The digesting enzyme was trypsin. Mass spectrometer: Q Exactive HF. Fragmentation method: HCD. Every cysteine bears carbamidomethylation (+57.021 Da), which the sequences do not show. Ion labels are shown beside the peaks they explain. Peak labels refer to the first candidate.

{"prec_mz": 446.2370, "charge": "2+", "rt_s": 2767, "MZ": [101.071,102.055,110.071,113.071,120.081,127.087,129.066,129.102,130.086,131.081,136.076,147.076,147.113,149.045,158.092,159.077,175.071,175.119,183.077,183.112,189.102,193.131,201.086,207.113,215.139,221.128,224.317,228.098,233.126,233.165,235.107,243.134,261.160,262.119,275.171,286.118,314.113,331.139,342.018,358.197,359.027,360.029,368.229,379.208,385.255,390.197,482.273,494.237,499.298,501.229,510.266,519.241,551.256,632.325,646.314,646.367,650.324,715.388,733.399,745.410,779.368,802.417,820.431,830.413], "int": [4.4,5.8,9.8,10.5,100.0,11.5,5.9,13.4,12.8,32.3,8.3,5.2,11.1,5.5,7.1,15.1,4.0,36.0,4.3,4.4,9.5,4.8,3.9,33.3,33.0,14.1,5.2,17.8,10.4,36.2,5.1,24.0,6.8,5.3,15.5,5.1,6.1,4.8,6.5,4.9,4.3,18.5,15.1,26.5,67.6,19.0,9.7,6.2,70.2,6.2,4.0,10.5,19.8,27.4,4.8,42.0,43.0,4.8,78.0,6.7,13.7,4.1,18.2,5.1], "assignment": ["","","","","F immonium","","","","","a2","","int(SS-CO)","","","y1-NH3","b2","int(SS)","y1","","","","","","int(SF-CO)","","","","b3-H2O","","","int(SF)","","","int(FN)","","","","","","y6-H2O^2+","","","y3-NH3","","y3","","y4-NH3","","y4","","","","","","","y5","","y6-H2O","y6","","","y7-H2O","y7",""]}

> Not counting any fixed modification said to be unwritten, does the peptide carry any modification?
Nope.

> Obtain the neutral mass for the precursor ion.
The calculation (m/z − 1.00728) × 2 returns 890.459 Da.

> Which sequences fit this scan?
ASSFNPLR
Match probability: 99%
Other candidates: none in contention

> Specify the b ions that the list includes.
b2.

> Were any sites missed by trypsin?
No.

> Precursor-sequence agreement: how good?
We calculate m/z 446.2378, so the error is -1.8 ppm.